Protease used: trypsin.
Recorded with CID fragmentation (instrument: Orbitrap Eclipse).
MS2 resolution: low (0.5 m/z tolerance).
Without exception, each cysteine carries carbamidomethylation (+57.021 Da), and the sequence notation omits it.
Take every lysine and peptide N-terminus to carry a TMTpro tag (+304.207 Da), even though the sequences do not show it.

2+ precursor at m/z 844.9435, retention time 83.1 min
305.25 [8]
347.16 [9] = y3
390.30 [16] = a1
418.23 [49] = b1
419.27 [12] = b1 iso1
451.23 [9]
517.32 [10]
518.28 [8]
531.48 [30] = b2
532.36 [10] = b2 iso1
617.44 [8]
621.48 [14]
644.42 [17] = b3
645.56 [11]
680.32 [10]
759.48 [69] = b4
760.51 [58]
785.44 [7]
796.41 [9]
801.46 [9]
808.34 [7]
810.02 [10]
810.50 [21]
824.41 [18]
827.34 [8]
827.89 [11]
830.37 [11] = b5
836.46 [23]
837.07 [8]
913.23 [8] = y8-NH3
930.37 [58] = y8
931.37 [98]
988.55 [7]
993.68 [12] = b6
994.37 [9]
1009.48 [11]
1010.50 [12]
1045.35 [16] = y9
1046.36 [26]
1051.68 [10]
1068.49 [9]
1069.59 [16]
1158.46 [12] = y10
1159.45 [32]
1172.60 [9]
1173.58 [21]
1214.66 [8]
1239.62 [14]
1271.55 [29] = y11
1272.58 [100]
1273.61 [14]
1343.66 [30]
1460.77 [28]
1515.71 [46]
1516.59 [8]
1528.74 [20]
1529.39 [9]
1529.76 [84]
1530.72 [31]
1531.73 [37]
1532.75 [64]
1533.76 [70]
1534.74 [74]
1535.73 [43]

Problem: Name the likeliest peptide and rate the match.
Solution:
* LLLDAYGYEGDR, 99%